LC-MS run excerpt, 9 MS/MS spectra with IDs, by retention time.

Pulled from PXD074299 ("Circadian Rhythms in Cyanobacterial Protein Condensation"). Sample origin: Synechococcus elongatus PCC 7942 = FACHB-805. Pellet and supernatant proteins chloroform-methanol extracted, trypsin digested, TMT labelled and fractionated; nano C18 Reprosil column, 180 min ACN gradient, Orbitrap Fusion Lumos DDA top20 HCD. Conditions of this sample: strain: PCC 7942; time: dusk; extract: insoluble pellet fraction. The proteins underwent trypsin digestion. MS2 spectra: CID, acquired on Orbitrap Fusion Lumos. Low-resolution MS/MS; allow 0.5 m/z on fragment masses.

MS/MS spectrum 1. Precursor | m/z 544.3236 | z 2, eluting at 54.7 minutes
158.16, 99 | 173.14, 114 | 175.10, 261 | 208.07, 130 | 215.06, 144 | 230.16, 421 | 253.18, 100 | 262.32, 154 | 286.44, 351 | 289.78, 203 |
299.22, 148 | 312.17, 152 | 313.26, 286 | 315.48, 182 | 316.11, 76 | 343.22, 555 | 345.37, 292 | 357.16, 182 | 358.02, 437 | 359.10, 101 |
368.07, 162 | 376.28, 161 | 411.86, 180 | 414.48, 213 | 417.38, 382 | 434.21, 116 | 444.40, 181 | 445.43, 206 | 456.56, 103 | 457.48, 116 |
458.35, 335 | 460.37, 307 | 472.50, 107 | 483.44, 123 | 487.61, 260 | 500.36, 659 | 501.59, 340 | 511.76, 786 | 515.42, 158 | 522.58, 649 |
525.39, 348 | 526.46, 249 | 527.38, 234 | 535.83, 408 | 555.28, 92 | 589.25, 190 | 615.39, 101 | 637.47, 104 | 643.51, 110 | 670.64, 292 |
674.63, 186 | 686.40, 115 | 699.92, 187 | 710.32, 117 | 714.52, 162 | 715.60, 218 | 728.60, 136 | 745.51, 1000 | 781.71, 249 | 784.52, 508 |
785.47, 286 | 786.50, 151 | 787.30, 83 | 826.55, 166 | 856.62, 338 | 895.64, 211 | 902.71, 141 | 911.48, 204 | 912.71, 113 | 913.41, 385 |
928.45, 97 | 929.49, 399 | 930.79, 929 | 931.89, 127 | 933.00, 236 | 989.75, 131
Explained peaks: 175.10 y1 +R, 445.43 y5, 745.51 y8 +ATQ, 343.22 b1 +[TMT6plex]-L, 515.42 b3 +AT, 643.51 b4 +Q, 714.52 b5 +A, 856.62 b7 +AA, 913.41 b8 +G, 215.06 y2-NH3
Proposed sequence: [TMT6plex]-LATQAAAGR
Confidence in the match: very strong, 99%
Elemental formula: C43[13C]4H83N14[15N]O14 | Precursor mass error: -2.0 ppm

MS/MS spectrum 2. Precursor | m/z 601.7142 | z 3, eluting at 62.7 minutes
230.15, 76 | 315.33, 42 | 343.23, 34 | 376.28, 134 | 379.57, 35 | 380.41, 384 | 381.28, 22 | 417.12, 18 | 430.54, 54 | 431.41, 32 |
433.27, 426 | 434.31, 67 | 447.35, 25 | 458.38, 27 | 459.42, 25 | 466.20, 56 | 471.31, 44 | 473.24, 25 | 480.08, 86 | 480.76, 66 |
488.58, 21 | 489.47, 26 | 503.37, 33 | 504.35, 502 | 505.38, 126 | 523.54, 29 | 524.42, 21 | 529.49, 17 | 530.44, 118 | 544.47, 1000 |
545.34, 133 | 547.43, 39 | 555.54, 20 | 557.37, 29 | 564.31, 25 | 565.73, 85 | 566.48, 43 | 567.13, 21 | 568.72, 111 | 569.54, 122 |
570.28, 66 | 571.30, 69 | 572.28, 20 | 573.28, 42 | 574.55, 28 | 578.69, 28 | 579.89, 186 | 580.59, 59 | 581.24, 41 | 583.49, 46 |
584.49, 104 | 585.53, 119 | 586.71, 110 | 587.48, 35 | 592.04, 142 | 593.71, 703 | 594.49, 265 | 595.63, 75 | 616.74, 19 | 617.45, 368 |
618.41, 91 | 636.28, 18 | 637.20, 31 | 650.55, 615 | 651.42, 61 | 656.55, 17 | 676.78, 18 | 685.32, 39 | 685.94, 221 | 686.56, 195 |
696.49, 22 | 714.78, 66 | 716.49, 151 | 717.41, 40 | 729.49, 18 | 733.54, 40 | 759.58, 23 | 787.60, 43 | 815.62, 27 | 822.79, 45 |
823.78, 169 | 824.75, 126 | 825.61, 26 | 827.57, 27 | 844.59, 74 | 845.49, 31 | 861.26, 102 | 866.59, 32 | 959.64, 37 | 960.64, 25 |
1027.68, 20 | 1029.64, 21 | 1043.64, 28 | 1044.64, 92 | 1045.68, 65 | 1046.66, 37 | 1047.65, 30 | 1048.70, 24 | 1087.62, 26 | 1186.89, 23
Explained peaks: 376.28 y1 +K[TMT6plex], 433.27 y2 +G, 504.35 y3 +A, 617.45 y4 +I, 716.49 y5 +V, 844.59 y6 +Q, 1044.64 y8 +TV, 759.58 b3 +[TMT6plex]-K[TMT6plex]GD, 380.41 b3 2+, 959.64 b5 +TV, 1087.62 b6 +Q, 544.47 b6 2+, 593.71 b7 2+ +V, 650.55 b8 2+ +I, 685.94 b9 2+ +A, 434.31 y2 13C, 505.38 y3 13C, 618.41 y4 13C, 717.41 y5 13C, 845.49 y6 13C, 960.64 b5 13C, 1045.68 y8 13C
Proposed sequence: [TMT6plex]-K[TMT6plex]GDTVQVIAGK[TMT6plex]
Confidence in the match: very strong, 99%
Elemental formula: C72[13C]12H146N17[15N]3O22 | Precursor mass error: -1.5 ppm | Protein: Large ribosomal subunit protein uL24 (rplX, Q31L18) | Position in protein: 15-25

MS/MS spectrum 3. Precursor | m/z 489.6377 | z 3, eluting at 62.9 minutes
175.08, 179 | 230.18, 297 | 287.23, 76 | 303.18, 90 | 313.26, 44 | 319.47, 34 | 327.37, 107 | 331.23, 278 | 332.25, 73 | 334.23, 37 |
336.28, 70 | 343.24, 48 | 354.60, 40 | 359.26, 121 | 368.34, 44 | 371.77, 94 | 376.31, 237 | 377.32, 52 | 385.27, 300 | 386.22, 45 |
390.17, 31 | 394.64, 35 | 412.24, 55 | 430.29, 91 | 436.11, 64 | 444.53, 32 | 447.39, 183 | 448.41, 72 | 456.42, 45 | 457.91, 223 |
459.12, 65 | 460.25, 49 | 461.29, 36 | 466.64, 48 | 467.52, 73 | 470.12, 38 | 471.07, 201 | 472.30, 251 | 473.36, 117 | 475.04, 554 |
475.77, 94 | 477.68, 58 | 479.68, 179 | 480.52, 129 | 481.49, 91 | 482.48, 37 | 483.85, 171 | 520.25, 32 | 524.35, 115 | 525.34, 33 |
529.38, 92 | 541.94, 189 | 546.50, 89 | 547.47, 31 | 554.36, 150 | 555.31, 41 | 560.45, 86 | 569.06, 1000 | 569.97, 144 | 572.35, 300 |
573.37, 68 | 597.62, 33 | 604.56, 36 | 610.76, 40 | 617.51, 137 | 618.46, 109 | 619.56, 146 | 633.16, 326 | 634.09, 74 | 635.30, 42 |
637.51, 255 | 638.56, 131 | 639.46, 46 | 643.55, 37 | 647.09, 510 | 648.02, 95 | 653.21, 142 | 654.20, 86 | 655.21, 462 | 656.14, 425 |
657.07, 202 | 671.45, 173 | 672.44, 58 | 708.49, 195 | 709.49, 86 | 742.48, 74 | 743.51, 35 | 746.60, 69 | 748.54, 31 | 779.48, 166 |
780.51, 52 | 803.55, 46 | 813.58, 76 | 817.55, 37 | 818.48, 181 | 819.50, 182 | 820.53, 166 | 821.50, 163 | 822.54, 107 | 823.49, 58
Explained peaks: 175.08 y1 +R, 385.27 y3 +PL, 569.06 y11 2+, 331.23 b1 +[TMT6plex]-T, 572.35 b4 +PGS, 671.45 b5 +V, 742.48 b6 +A, 371.77 b6 2+, 813.58 b7 +A, 541.94 b9 2+ +LR, 647.09 b11 2+ +PL, 524.35 y4-NH3, 708.49 y6-NH3, 554.36 b4-H2O, 386.22 y3 13C, 525.34 y4-NH3 13C, 555.31 b4-H2O 13C, 573.37 b4 13C, 672.44 b5 13C, 709.49 y6-NH3 13C, 743.51 b6 13C
Proposed sequence: [TMT6plex]-TPGSVAALRPLR
Confidence in the match: very strong, 99%
Elemental formula: C62[13C]4H116N19[15N]O17 | Precursor mass error: -1.3 ppm | Protein: Cell shape-determining protein MreB (mreB, Q31RI7) | Position in protein: 62-73

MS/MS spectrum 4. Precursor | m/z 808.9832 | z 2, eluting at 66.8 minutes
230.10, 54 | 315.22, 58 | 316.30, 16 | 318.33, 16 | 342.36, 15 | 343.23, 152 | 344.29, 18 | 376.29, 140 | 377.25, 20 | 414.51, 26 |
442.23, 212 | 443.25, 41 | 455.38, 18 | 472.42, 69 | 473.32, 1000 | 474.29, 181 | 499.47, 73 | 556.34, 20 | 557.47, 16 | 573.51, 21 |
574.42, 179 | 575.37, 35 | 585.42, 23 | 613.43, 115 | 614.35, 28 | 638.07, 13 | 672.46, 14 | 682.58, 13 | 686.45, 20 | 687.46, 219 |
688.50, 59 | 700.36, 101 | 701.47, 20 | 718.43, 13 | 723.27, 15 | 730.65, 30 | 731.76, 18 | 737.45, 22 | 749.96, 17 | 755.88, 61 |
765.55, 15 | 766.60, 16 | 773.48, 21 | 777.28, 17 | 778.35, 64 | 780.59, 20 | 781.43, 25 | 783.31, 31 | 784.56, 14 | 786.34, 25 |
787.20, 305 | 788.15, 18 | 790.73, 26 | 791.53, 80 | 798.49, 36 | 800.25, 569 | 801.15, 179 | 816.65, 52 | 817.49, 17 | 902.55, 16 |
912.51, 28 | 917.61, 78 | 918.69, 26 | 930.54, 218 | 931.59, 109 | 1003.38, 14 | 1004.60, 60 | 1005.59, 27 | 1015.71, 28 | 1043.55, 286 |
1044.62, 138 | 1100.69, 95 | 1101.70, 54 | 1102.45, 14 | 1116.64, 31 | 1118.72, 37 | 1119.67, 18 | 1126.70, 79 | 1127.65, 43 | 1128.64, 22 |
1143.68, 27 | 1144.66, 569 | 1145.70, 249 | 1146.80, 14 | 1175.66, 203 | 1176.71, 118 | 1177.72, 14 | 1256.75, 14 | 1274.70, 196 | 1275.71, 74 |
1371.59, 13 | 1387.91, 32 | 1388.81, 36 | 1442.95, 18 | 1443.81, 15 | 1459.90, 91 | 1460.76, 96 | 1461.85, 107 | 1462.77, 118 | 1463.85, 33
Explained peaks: 376.29 y1 +K[TMT6plex], 473.32 y2 +P, 574.42 y3 +T, 687.46 y4 +L, 816.65 y5 +E, 917.61 y6 +T, 1004.60 y7 +S, 1118.72 y8 +N, 1175.66 y9 +G, 1274.70 y10 +V, 343.23 b1 +[TMT6plex]-L, 442.23 b2 +V, 499.47 b3 +G, 613.43 b4 +N, 700.36 b5 +S, 930.54 b7 +TE, 1043.55 b8 +L, 1144.66 b9 +T, 798.49 y5-H2O, 1100.69 y8-H2O, 912.51 b7-H2O, 1126.70 b9-H2O, 315.22 a1, 585.42 a4, 773.48 a6, 1116.64 a9, 800.25 p-H2O 2+, 377.25 y1 13C, 443.25 b2 13C, 474.29 y2 13C, 575.37 y3 13C, 614.35 b4 13C, 688.50 y4 13C, 701.47 b5 13C, 817.49 y5 13C, 918.69 y6 13C, 931.59 b7 13C, 1005.59 y7 13C, 1044.62 b8 13C, 1119.67 y8 13C, 1145.70 b9 13C, 1176.71 y9 13C, 1275.71 y10 13C
Proposed sequence: [TMT6plex]-LVGNSTELTPK[TMT6plex]
Confidence in the match: very strong, 99%
Elemental formula: C66[13C]8H127N15[15N]2O22 | Precursor mass error: -2.0 ppm | Protein: Carboxymethylenebutenolidase (Synpcc7942_0969, Q31PM0) | Position in protein: 181-191

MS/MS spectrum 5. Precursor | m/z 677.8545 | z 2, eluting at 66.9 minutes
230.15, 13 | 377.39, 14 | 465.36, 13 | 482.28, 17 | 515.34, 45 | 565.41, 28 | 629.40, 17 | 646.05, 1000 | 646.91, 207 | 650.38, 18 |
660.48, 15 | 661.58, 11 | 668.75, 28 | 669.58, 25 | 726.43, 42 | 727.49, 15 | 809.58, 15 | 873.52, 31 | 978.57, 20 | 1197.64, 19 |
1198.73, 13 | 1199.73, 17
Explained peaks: 978.57 y8, 726.43 b4, 873.52 b5 +M[Oxidation], 668.75 p-H2O 2+, 727.49 b4 13C
Proposed sequence: [TMT6plex]-FGYEM[Oxidation]PPIR
Confidence in the match: strong, 90%
Elemental formula: C60[13C]4H96N13[15N]O16S | Precursor mass error: -0.7 ppm | Protein: 3-octaprenyl-4hydroxybenzoate decarboxylase (Synpcc7942_2588, Q31K01) | Position in protein: 497-505

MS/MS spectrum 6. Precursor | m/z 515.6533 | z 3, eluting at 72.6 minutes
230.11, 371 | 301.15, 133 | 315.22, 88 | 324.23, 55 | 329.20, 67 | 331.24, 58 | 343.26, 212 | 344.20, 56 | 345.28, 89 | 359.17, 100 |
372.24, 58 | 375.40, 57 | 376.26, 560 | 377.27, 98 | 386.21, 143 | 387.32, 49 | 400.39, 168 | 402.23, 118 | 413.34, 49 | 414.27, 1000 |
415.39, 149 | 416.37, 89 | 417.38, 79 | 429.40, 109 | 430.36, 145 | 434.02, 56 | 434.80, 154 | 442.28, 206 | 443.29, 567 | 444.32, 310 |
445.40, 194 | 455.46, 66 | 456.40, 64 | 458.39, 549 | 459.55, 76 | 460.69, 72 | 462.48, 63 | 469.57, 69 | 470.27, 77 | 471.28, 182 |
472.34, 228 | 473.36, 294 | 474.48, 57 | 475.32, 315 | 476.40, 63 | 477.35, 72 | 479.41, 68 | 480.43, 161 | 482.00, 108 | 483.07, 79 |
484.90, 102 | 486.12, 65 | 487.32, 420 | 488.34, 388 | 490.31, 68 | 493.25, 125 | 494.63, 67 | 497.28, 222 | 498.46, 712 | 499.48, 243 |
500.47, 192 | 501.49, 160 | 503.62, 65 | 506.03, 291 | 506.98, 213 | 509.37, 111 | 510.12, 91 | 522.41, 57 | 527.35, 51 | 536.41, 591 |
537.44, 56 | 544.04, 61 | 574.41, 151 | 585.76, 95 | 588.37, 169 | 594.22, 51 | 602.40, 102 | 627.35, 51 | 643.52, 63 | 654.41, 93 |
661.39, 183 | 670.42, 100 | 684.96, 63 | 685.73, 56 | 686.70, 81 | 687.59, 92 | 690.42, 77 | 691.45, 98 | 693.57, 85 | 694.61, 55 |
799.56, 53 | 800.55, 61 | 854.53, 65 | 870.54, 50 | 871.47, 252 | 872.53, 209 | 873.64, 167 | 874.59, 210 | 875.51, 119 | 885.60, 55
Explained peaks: 376.26 y1 +K[TMT6plex], 343.26 y4 2+ +VIP, 359.17 b1 +[TMT6plex]-E, 472.34 b2 +L, 480.43 b6 2+, 331.24 a1, 473.36 y2 or y6 2+, 377.27 y1 13C
Proposed sequence: [TMT6plex]-ELQPYVIPK[TMT6plex]
Confidence in the match: strong, 90%
Elemental formula: C68[13C]8H123N13[15N]2O18 | Precursor mass error: +0.1 ppm | Protein: Nitrogen assimilation regulatory protein (Synpcc7942_1527, Q31N12) | Position in protein: 148-156

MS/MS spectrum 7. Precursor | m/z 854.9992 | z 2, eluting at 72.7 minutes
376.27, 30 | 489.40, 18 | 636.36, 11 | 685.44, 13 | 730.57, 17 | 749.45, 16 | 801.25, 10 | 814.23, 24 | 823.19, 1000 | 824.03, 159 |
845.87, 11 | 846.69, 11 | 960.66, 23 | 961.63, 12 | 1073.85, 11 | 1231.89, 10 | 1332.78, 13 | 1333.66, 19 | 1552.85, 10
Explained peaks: 376.27 y1 +K[TMT6plex], 489.40 y2 +L, 730.57 y4 +QL, 960.66 y6 +TE, 636.36 b4, 749.45 b5 +I
Proposed sequence: [TMT6plex]-M[Oxidation]TSAITEQLLK[TMT6plex]
Confidence in the match: strong, 90%
Elemental formula: C69[13C]8H135N15[15N]2O23S | Precursor mass error: -0.5 ppm | Protein: Cyanate hydratase (cynS, Q59948) | Position in protein: 1-11

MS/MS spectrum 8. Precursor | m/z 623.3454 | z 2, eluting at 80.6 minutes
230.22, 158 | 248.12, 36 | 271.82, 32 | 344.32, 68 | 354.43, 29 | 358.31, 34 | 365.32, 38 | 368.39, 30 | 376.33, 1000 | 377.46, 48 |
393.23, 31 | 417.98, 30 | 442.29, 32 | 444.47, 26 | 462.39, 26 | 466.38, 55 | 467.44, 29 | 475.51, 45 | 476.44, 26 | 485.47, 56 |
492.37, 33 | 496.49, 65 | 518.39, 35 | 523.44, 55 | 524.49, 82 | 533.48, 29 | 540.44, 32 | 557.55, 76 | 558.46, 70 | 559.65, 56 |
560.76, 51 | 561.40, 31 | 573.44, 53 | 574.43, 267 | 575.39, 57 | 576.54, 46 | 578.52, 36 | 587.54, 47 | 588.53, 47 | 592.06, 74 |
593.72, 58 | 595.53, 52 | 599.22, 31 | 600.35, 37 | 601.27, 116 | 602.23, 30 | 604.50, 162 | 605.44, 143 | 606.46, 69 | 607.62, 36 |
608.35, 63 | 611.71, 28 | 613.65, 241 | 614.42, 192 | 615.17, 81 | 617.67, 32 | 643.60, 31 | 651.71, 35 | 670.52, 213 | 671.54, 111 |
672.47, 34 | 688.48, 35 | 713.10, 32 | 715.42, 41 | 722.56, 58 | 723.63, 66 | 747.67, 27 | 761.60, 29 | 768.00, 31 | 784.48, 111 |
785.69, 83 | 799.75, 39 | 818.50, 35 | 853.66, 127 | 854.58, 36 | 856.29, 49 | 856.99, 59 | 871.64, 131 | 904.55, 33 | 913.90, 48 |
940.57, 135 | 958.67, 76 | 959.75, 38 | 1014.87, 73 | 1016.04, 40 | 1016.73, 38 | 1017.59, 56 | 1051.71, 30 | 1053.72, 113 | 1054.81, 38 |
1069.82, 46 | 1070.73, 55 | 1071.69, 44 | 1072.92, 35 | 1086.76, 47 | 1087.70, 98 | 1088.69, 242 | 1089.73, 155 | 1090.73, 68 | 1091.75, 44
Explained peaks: 462.39 y4, 722.56 y6 +FL, 853.66 y7 +M, 524.49 b2 +[TMT6plex]-YM, 671.54 b3 +F, 784.48 b4 +L, 871.64 b5 +S, 958.67 b6 +S, 444.47 y4-H2O, 557.55 y5-H2O, 940.57 b6-H2O, 1053.72 b7-H2O, 365.32 a1, 496.49 a2, 643.60 a3, 672.47 b3 13C, 854.58 y7 13C, 959.75 b6 13C, 1054.81 b7-H2O 13C
Proposed sequence: [TMT6plex]-YMFLSSIR
Confidence in the match: very strong, 99%
Elemental formula: C55[13C]4H93N12[15N]O14S | Precursor mass error: -2.2 ppm | Protein: PRC-barrel domain-containing protein (Synpcc7942_2044, Q31LJ5) | Position in protein: 61-68

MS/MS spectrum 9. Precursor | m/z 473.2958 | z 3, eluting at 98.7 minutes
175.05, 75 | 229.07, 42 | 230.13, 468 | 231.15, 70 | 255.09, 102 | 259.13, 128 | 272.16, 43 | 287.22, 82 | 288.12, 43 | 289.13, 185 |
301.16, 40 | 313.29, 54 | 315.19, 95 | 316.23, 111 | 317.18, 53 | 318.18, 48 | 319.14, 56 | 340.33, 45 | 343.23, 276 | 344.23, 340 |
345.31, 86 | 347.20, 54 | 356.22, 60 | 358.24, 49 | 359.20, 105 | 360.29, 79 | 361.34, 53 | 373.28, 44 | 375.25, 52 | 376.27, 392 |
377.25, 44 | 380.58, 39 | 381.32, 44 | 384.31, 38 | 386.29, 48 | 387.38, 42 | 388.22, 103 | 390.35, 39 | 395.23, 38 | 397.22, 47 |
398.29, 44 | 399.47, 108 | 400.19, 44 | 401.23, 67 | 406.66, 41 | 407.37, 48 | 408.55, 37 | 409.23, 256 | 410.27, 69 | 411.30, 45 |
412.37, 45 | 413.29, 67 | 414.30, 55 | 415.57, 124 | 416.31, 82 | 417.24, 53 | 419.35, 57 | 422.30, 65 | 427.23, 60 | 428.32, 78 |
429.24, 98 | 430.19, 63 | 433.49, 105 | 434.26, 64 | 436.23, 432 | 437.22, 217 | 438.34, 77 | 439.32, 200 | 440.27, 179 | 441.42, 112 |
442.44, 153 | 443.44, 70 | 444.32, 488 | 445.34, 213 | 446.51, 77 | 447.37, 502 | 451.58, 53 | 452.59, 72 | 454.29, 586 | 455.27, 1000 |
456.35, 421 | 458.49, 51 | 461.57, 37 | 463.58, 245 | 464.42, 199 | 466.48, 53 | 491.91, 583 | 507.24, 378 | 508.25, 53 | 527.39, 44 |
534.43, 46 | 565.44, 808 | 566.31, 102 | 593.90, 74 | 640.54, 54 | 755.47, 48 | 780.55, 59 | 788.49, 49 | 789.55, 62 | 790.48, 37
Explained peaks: 175.05 y1 +R, 289.13 y3 +GG, 436.23 y4 +F, 507.24 y5 +A, 343.23 b1 +[TMT6plex]-I, 527.39 b3 +AI, 640.54 b4 +L, 491.91 b8 2+, 565.44 b9 2+ +F, 447.37 b7-H2O 2+, 315.19 a1, 508.25 y5 13C
Proposed sequence: [TMT6plex]-IAILASLAFGGR
Confidence in the match: strong, 90%
Elemental formula: C63[13C]4H113N16[15N]O16 | Precursor mass error: -0.0 ppm